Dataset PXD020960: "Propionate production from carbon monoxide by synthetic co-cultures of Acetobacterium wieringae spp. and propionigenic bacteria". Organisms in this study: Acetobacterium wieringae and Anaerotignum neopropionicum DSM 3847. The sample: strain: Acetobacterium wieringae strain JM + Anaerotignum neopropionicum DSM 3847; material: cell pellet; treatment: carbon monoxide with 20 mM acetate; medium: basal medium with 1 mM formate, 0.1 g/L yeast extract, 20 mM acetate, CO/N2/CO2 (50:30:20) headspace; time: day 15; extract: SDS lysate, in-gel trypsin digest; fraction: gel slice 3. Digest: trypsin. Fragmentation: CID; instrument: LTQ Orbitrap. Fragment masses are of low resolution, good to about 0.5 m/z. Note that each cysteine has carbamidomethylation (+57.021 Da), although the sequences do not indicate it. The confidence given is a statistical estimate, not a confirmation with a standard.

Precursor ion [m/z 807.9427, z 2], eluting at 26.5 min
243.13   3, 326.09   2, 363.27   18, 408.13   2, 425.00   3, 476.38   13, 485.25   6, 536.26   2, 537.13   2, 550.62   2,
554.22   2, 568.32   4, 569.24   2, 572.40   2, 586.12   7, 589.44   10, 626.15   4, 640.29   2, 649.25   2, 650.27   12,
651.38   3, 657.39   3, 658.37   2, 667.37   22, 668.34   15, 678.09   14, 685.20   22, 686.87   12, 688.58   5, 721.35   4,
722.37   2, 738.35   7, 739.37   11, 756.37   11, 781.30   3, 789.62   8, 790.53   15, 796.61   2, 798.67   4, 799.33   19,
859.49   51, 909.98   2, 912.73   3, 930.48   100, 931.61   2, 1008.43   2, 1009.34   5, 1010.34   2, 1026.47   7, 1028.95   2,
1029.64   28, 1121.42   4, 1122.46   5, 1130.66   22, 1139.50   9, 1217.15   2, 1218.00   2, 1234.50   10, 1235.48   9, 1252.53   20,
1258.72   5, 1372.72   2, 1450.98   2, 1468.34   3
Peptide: LENQTVAGNVIISEK (99%)
Chemical formula: C69H119N19O25
Monoisotopic mass: 1613.8625 Da
Mass error: +5.2 ppm
Explained intensity: 77%
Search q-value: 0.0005
Organism: Anaerotignum neopropionicum
Observed mass: 1613.871 Da
Residues whose order the peaks leave open: L1-E2, G8-N9, S13-K15
Peak assignments:
b(2)+ 243.13
y(3)+ 363.27
y(4)+ 476.38
b(4)+ 485.25
b(5)-H2O+ 568.32
b(5)+ 586.12
y(5)+ 589.44
a(6)+ 657.39
b(6)-H2O+ 667.37
y(13)-H2O++ 678.09
b(6)+ 685.20
y(13)++ 686.87
y(6)+ 688.58
b(7)-H2O+ 738.35
b(7)-NH3+ 739.37
b(7)+ 756.37
y(8)+ 859.49
y(9)+ 930.48
y(9)+ isotope 931.61
b(10)-H2O+ 1008.43
b(10)-NH3+ 1009.34
b(10)-NH3+ isotope 1010.34
b(10)+ 1026.47
y(10)+ 1029.64
b(11)-NH3+ 1122.46
y(11)+ 1130.66
b(11)+ 1139.50
b(12)-H2O+ 1234.50
b(12)-H2O+ isotope 1235.48
b(12)+ 1252.53
y(12)+ 1258.72
y(13)+ 1372.72